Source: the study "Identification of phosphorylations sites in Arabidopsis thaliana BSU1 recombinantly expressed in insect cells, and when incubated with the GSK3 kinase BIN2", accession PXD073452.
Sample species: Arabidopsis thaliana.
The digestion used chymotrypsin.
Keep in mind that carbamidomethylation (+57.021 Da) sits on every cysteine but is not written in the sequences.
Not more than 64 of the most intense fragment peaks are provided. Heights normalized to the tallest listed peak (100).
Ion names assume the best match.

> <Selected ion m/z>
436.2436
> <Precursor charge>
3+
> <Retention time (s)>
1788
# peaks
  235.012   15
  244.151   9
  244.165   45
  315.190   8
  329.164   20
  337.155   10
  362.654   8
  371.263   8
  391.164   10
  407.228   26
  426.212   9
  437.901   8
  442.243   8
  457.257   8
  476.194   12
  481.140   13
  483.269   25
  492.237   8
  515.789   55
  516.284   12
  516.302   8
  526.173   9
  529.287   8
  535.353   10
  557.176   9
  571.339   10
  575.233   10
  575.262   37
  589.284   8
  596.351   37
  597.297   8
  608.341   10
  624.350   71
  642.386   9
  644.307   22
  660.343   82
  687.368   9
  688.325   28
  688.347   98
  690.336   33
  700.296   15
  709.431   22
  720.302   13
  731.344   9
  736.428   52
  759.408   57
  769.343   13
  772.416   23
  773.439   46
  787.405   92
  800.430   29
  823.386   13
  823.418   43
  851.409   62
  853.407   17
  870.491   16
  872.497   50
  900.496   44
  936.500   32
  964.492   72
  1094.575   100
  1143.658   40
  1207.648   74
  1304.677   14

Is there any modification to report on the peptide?
Reportable modification: yes; oxidation on M6.

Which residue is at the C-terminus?
That is lysine (K).

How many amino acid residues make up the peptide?
Number of residues: 11.

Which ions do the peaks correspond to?
244.165 is y2 +PK; 407.228 is y3 +Y; 1094.575 is y9; 1207.648 is y10 +I; 688.347 is b6; 787.405 is b7 +V; 900.496 is b8 +I; 1143.658 is y10-CH4SO; 624.350 is b6-CH4SO; 442.243 is b8-NH3++; 872.497 is a8; 476.194 is internal GRDM[Oxidation]

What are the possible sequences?
VIGRDM[Oxidation]VIYPK (99%)

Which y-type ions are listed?
y2, y3, y9 and y10.

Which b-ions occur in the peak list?
b6, b7 and b8.

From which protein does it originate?
Serine/threonine-protein phosphatase BSU1 (BSU1, Q9LR78), residues 743 to 753 (not unique: other genes encoding it, 2).

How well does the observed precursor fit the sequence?
With a calculated m/z of 436.2444, the error comes to -1.9 ppm.